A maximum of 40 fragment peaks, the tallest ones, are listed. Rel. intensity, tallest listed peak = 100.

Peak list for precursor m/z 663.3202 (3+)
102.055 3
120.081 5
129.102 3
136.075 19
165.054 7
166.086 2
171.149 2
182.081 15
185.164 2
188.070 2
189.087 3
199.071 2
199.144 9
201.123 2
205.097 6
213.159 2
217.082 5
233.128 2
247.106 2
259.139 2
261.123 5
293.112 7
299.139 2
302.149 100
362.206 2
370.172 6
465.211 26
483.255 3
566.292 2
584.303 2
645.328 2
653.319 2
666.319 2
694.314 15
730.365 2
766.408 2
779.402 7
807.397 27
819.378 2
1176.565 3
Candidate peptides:
  RYESSALPSGQLTSLSEY 90%
Monoisotopic mass: 1986.9535 Da
Intensity explained: 36%
Backbone bonds with an ion: 5 of 17
Protein: Heat shock protein 75 kDa, mitochondrial (TRAP1, Q12931)
Protein positions: 469-486
Precursor neutral mass: 1986.939 Da
Order taken from the database: R1-A6, P8-Q11, T13-E17
Ion assignments: 102.055 is immonium E; 136.075 is immonium Y; 182.081 is y1; 293.112 is y2-18; 370.172 is int. PSGQ; 483.255 is int. PSGQL; 584.303 is int. PSGQLT; 645.328 is b12^2+; 666.319 is a6; 694.314 is b6; 730.365 is b14-18^2+; 779.402 is a7; 807.397 is b7; 1176.565 is b11

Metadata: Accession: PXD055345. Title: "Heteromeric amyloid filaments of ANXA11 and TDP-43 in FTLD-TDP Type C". The origin of the sample is Homo sapiens. Experimental condition: material: prefrontal cortex, sarkosyl-insoluble filament extract; clinical group: FTLD-TDP type C; extract: sarkosyl-insoluble, chymotrypsin digest; fraction: 4. Digestion enzyme: chymotrypsin. For these measurements the instrument was Q Exactive Plus and fragmentation was done by HCD.